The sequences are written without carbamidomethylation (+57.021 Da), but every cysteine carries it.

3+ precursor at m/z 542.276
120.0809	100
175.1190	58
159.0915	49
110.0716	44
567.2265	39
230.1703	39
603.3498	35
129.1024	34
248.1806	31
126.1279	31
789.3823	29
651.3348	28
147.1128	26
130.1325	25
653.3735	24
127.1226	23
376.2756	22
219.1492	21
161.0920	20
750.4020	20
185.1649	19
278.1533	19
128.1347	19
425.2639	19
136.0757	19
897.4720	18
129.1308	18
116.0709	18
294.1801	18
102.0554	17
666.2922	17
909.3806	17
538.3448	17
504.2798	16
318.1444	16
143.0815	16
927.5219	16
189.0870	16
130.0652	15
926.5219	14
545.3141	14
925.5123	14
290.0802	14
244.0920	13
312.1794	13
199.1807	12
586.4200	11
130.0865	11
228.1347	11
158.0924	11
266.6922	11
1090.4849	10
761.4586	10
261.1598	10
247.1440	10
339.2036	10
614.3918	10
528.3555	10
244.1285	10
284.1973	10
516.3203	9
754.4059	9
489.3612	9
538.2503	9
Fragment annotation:
- Imm-E, 102.0554
- Imm-F, 120.0809
- y1-H2O+, 129.1024
- y1-NH3+, 130.0865
- y1+, 147.1128
- b2+, 244.1285
- y2+, 278.1533
- b3-H2O+, 339.2036
- b4+, 504.2798
- y4+, 567.2265
- b5+, 603.3498
- y5+, 666.2922
- y7+, 909.3806
ID: DKLFVINEVCEMK
Probability correct: 0.99
Other candidates: n/a
Modifications: only the fixed ones; Calculated mass: 1623.8001 Da; Intensity explained: 27%; Cleavages seen: 8 of 12; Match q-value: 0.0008; Taxon: Homo sapiens

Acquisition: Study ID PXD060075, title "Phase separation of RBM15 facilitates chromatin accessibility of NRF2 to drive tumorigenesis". The sample derives from Homo sapiens. Experimental condition: extract: immunoprecipitate, in-gel digest. The protease used was trypsin. Instrument: Q Exactive (fragmentation by HCD).